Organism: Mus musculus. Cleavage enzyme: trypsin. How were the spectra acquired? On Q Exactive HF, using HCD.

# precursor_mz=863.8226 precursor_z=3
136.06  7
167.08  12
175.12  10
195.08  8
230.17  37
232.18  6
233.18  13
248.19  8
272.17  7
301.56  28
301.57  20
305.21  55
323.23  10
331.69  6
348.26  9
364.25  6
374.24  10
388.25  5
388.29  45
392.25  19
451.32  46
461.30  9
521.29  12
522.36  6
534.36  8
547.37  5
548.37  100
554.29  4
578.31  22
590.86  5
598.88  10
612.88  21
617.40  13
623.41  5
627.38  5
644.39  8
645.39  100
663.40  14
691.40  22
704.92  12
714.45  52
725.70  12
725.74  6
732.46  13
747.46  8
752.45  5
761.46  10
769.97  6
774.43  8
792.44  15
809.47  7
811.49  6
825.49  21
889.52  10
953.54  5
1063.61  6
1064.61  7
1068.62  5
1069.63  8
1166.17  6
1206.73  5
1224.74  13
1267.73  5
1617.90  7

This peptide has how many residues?
It contains 15 residues.

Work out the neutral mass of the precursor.
Take the m/z, subtract 1.00728, multiply what remains by 3, and you get 2588.446 Da.

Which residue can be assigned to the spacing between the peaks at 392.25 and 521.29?
The separation is 129.04, consistent with glutamate (E) at residue mass 129.04.

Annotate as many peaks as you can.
{"451.32": "y1", "548.37": "y2", "392.25": "b1", "521.29": "b2", "578.31": "b3", "691.40": "b4", "792.44": "b5", "1224.74": "b6", "612.88": "b6++", "704.92": "b8++", "761.46": "b9++", "825.49": "b10++", "889.52": "b11++", "617.40": "y3-H3PO4", "714.45": "y4-H3PO4", "1267.73": "y9-H3PO4", "774.43": "b5-H2O", "1206.73": "b6-H2O", "752.45": "b9-H2O++", "364.25": "a1", "663.40": "a4", "534.36": "internal TK[+304.2071]", "554.29": "internal PSLQQ", "305.21": "whole tag"}

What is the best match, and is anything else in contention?
1. [+304.2071]-SEGITK[+304.2071]PSLQQPS[+79.9663]PK[+304.2071] (confident)

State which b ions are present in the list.
b1, b2, b3, b4, b5, b6, b8, b9, b10 and b11.

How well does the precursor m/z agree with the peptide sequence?
Compared with the calculated m/z (863.8205), the error amounts to +2.4 ppm.